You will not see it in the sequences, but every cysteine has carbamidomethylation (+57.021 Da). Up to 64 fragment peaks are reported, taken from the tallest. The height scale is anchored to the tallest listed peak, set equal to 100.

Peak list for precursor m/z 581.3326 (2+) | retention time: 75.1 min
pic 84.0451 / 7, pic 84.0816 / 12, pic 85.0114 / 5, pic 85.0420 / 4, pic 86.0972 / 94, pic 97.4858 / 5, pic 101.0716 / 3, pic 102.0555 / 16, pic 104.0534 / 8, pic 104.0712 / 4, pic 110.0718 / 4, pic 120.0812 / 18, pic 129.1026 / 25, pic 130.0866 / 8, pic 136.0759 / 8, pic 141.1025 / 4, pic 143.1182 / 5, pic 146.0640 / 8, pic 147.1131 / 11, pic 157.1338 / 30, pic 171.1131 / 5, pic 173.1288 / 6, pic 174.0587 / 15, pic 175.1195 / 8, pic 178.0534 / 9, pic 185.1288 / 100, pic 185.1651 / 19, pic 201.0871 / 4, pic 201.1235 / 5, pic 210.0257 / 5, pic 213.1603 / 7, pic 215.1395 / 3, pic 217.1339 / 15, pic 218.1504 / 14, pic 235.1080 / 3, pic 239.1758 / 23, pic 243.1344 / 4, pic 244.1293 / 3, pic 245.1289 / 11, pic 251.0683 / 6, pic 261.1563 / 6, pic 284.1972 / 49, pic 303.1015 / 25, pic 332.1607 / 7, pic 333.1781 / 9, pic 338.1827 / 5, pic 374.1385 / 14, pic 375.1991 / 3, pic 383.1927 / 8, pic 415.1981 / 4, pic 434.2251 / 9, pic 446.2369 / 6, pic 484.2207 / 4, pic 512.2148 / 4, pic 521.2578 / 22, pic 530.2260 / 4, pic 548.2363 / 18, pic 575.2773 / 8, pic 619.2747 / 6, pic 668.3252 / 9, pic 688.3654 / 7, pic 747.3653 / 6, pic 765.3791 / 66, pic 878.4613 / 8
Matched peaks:
y1	147.1131
y2	218.1504
y3	333.1781
y4	434.2251
y5	521.2578
y6	668.3252
y7	765.3791
y7^2	383.1927
y8	878.4613
b2	185.1288
b3	284.1972
y1-18	129.1026
y1-17	130.0866
y2-17	201.1235
y7-18	747.3653
a2	157.1338
AV-28 internal	143.1182
AV internal	171.1131
VL-28 internal	185.1651
VL internal	213.1603
PF-28 internal	217.1339
FS internal	235.1080
PF internal	245.1289
PFS internal	332.1607
PFSTD internal	548.2363
PFSTDA internal	619.2747
Imm-K-17	84.0816
Imm-L/I	86.0972
Imm-F	120.0812
Interpretation: IAVLPFSTDAK (40%); IALVPFSTDAK (35%); another sequence or form (25%)
Two adjacent residues could be the other way round.

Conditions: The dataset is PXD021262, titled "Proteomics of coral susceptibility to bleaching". Experimental condition: organism: Montipora capitata; material: coral tissue and skeletal matrix. enzyme=trypsin. Fragment spectra were generated by HCD and measured on Q Exactive.